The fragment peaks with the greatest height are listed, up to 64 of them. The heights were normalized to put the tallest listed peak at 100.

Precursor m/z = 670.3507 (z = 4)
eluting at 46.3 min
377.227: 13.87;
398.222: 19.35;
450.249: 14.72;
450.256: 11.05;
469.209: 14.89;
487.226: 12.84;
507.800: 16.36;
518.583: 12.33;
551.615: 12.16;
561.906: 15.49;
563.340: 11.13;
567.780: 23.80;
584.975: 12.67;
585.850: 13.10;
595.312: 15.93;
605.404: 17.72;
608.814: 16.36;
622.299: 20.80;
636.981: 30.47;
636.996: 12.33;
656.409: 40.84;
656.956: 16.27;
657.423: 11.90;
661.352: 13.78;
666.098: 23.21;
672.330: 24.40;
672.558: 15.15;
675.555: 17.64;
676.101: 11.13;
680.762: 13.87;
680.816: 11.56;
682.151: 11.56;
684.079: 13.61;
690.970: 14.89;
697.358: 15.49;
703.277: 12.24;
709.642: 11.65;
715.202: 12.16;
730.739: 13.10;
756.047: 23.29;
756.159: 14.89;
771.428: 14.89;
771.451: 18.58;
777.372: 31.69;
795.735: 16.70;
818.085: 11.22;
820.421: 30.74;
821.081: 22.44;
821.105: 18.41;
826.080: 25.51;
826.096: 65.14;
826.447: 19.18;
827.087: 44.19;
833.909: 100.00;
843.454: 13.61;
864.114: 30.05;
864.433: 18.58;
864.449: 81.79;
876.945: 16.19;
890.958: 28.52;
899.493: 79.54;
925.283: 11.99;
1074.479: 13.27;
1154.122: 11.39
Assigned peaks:
656.409: y6
899.493: y8
450.249: y8++
563.340: y10++
777.372: b13++
518.583: b13+++
833.909: b14++
636.981: b16+++
756.047: b19+++
826.096: b21+++
697.358: b6-H2O
666.098: precursor-NH3++++
487.226: internal-ENSR
Putative IDs:
#1 NILDKMEHLSQEDLLENSRPLLA (prob. 0.90)
Mods: none; Elemental formula: C115H192N32O39S; Calculated monoisotopic mass: 2677.3745 Da; Explained intensity: 33%; Backbone bonds with an ion: 7 of 22; Source protein: Carboxylesterase 3A (Ces3a, Q63880); Residues: 357-379; Stretches of unproven order: N1-D13, S18-R19, P20-L21, L22-A23

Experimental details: Organism: Mus musculus. Recorded for this sample: material: liver; extract: endogenous peptide extract. Which protease was used? None; the peptides were measured undigested. MS instrument: timsTOF HT.